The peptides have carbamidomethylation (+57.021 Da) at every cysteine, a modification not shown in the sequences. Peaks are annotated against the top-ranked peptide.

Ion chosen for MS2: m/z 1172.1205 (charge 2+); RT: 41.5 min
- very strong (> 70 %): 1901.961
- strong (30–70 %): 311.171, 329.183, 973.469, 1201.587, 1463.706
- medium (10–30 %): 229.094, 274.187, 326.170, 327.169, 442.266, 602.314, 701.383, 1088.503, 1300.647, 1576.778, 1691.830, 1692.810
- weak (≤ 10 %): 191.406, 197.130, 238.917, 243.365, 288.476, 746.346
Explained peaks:
ion	m/z
y2	274.19
y6	746.35
y8	973.47
y9	1088.50
y10	1201.59
y11	1300.65
y12	1463.71
y13	1576.78
y14	1691.83
y16	1901.96
b3	329.18
b4	442.27
b3-H2O	311.17
PLD internal	326.17
PLDIY internal	602.31
PLDIYV internal	701.38
Peptide: ISQIPLDIYVIDNINENDVR - 99%
Monoisotopic mass: 2342.2118 Da
Precursor mass error: +6.3 ppm
Intensity explained: 85%
Backbone bonds with an ion: 11 of 19
Observed mass: 2342.226 Da
Order not shown by the fragments: I1-Q3, P5-L6, N13-I14, N15-D18, V19-R20

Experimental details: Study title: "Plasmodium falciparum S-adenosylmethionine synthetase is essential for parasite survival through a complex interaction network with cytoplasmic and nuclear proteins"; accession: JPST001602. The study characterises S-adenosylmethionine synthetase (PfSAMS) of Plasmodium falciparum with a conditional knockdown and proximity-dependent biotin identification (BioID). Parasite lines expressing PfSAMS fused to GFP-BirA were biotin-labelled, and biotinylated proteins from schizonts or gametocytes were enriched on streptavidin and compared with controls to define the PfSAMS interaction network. Sample conditions: organism: Plasmodium falciparum; strain: NF54; extract: streptavidin pull-down of biotinylated proteins; method: nanoLC-MS/MS Orbitrap Exploris 480 DDA positive mode. Digestion: trypsin. Fragmentation | HCD.